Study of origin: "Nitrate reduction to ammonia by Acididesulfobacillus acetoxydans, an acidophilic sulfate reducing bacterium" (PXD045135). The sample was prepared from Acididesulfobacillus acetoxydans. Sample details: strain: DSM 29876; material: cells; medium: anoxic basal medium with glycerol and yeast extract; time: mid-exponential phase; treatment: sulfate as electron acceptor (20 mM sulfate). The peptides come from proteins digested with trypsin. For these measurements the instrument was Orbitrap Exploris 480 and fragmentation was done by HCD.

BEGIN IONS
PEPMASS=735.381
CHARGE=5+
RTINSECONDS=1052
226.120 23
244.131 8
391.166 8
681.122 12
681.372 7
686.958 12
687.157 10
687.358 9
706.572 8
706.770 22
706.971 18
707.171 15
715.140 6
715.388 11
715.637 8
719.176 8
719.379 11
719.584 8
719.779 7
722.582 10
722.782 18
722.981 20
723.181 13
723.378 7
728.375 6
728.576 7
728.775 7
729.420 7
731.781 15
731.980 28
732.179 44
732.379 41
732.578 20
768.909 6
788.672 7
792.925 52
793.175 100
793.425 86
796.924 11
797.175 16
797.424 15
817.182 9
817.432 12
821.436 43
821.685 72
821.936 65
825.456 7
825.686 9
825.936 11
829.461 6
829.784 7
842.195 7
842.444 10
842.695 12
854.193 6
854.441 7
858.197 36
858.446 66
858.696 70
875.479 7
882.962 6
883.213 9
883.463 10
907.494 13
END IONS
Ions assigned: 729.420 is y21+++ | 829.461 is y25+++ | 907.494 is y27+++ | 706.572 is y34^5 | 244.131 is b3+ | 391.166 is b4+ | 226.120 is b3-H2O+ | 722.582 is precursor-CH4SO^5 | 731.781 is precursor-H2O^5 | 731.980 is precursor-NH3^5 | 706.770 is y34^5 13C | 706.971 is y34^5 13C2 | 707.171 is y34^5 13C3 | 722.782 is precursor-CH4SO^5 13C | 722.981 is precursor-CH4SO^5 13C2 | 723.181 is precursor-CH4SO^5 13C3 | 732.179 is precursor-NH3^5 13C | 732.379 is precursor-NH3^5 13C2 | 732.578 is precursor-NH3^5 13C3
Match: GSVM[Oxidation]NPVDHPHGGGEGRNPIGRNPVTPWGKPALGAK
Est. probability: 0.60
Measured neutral mass: 3671.869 Da